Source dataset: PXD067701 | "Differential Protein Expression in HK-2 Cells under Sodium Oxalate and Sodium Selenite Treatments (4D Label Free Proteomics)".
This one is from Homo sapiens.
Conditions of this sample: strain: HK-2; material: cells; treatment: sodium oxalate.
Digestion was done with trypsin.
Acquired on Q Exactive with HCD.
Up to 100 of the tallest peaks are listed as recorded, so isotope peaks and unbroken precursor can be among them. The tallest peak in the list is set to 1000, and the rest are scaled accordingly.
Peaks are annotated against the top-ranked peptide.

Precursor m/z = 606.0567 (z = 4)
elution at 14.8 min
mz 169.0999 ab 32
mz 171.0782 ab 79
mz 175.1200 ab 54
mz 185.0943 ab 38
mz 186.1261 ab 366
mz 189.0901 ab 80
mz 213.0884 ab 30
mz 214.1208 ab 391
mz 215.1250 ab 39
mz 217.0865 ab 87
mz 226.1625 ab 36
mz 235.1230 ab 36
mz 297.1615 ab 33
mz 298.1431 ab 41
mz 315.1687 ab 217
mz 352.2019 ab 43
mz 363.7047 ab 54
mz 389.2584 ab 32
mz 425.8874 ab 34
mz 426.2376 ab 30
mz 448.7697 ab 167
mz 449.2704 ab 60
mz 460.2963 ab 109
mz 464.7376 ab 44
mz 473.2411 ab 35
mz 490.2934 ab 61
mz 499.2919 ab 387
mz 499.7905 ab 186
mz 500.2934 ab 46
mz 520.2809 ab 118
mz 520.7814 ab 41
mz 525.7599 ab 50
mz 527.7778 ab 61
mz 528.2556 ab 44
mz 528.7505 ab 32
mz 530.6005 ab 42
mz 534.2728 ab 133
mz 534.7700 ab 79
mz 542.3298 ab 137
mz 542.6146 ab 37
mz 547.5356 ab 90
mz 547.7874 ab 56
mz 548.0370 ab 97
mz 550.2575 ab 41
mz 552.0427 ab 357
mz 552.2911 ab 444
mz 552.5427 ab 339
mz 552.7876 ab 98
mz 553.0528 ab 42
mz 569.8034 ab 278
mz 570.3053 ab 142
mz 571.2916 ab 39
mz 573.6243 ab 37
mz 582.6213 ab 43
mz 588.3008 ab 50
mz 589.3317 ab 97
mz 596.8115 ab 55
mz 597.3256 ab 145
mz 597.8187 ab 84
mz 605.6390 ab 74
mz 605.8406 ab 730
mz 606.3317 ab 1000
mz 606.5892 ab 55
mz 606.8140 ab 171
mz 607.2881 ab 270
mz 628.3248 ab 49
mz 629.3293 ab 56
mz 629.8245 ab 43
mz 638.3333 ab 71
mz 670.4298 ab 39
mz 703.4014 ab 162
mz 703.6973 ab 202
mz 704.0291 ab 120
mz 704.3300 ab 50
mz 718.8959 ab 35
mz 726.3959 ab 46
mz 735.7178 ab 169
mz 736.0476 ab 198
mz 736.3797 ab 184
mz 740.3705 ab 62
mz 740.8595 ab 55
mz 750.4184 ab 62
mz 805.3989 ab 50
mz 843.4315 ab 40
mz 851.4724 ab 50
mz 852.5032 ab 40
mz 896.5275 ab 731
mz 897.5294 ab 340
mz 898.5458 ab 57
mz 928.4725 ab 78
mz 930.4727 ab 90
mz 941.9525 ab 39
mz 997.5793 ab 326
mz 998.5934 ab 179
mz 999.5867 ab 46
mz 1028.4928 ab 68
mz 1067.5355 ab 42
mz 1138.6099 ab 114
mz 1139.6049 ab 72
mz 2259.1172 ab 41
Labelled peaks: 175.1200 (y1) | 389.2584 (y3) | 460.2963 (y4) | 589.3317 (y5) | 726.3959 (y6) | 363.7047 (y6++) | 928.4725 (y8) | 464.7376 (y8++) | 1138.6099 (y10) | 569.8034 (y10++) | 638.3333 (y11++) | 425.8874 (y11+++) | 941.9525 (y16++) | 735.7178 (y19+++) | 217.0865 (b2) | 186.1261 (y3-H2O++) | 629.3293 (y11-H2O++) | 189.0901 (a2) | 570.3053 (y10++ 13C) | 736.0476 (y19+++ 13C) | 736.3797 (y19+++ 13C2) | 1139.6049 (y10 13C)
Peptide: TDPPKTHMTHHPISDHEATLR (prob. 90%)
Modifications: none | Elemental formula: C103H161N33O33S | Cleavages seen: 10 of 20 | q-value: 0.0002 | Source protein: HLA class I histocompatibility antigen, A alpha chain (HLA-A, P04439) | Taxon: Homo sapiens | Observed mass: 2420.198 Da